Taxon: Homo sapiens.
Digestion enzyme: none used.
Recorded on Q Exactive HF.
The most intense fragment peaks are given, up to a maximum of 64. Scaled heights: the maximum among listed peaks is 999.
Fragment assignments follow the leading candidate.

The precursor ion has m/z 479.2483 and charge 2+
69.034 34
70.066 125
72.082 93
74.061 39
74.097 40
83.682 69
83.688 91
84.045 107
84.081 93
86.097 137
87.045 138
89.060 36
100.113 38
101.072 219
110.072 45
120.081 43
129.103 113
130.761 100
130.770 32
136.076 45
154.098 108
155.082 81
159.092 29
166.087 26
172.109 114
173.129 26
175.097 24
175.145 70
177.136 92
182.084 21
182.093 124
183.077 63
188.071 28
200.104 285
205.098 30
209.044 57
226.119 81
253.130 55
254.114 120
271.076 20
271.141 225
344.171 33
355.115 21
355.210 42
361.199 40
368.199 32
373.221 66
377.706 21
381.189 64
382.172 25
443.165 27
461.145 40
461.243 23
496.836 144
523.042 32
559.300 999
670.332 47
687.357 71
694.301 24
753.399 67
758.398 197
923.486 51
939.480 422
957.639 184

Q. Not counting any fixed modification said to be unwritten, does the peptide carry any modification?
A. None to report.

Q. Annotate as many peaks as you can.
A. y1 at 205.098, y2 at 361.199, y4 at 559.300, y5 at 687.357, y6 at 758.398, b2 at 200.104, b3 at 271.141, b7 at 753.399, y2-NH3 at 344.171, y5-NH3 at 670.332, b2-H2O at 182.093, b2-NH3 at 183.077, b3-H2O at 253.130, b3-NH3 at 254.114, b4-H2O at 381.189, b4-NH3 at 382.172, b7-H2O(2+) at 368.199, a1 at 101.072, a2 at 172.109, int(QP) at 226.119, int(PTR) at 355.210, imm. P at 70.066, imm. T at 74.061, imm. Q-NH3 at 84.045, imm. W at 159.092

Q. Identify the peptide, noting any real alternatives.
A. QAAQPTRW
Confidence: secure, 99%

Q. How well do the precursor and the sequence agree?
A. Error in ppm: -0.8 (calculated m/z 479.2487).